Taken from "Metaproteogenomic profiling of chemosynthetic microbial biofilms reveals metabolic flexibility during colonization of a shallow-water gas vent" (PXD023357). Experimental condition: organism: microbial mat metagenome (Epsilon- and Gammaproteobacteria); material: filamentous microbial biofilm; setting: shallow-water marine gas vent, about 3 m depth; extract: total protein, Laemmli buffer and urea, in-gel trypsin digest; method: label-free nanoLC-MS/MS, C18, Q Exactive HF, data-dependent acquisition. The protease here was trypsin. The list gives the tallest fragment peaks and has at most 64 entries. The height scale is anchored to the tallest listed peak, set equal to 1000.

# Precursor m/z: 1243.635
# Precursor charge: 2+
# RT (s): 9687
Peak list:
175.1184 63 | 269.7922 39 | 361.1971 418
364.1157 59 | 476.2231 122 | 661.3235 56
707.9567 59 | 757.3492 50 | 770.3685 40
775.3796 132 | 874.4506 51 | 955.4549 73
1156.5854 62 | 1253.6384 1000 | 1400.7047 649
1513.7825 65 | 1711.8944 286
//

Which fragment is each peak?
[(175.12, "y1"), (361.20, "y2"), (476.22, "y3"), (874.45, "y6"), (1156.59, "y9"), (1253.64, "y10"), (1400.70, "y11"), (1513.78, "y12"), (661.32, "b6"), (757.35, "b7-H2O"), (955.45, "b9-H2O"), (364.12, "int. TM[Oxidation]D")]

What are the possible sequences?
ALLTM[Oxidation]DNPTIFPGPQVLWDWR
Match probability: 99%

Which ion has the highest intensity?
At m/z 1253.6384 the ion is y10, which denotes the last 10 residues (PGPQVLWDWR), charge 1+.

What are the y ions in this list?
y1, y2, y3, y6, y9, y10, y11 and y12.

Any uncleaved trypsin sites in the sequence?
Zero missed sites.